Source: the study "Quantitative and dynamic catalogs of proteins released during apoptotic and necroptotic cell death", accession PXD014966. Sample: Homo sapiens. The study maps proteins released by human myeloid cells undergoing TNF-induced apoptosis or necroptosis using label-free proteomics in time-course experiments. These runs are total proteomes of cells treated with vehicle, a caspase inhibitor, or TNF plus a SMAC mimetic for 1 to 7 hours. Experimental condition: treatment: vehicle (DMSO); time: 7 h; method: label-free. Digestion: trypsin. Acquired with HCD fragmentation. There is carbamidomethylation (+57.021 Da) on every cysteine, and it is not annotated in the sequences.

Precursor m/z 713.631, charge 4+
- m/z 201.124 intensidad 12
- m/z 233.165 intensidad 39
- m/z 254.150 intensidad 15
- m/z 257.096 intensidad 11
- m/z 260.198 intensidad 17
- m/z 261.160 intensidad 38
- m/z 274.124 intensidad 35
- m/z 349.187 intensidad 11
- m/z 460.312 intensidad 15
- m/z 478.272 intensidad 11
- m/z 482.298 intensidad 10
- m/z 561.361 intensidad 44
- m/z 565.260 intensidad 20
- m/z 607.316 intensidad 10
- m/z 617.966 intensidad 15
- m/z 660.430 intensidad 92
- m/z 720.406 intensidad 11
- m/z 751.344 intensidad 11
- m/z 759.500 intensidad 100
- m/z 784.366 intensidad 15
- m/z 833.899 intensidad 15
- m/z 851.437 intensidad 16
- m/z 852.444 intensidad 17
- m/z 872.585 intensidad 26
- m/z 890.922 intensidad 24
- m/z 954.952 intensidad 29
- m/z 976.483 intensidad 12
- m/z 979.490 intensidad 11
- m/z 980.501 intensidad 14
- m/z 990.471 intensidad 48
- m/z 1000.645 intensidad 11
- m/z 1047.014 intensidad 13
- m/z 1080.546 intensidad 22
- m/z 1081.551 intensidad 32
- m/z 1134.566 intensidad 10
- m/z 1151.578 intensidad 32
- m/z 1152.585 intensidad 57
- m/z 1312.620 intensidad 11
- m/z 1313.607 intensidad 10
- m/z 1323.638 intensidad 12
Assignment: LFLNEDDKPHNPM[Oxidation]VNAGAIVVTSLIK
Assignment confidence: almost certain
Modified residues: oxidation on M13
Molecular formula: C127H207N33O39S
Monoisotopic mass: 2850.4950 Da
Matched intensity: 59%
Cleavages seen: 13 of 25
Protein: Glutaminase kidney isoform, mitochondrial (GLS, O94925)
Taxon: Homo sapiens
Stretches of unproven order: L1-F2, L3-N11, P12-M13, S23-L24, I25-K26
Fragment annotation: 201.124 = VT internal | 233.165 = a2 | 260.198 = y2 | 261.160 = b2 | 460.312 = y4 | 561.361 = y5 | 617.966 = b16^3+ | 660.430 = y6 | 759.500 = y7 | 784.366 = b13^2+ | 833.899 = b14^2+ | 872.585 = y8 | 890.922 = b15^2+ | 954.952 = b17^2+ | 990.471 = b18^2+ | 1000.645 = y10 | 1047.014 = b19^2+ | 1323.638 = b11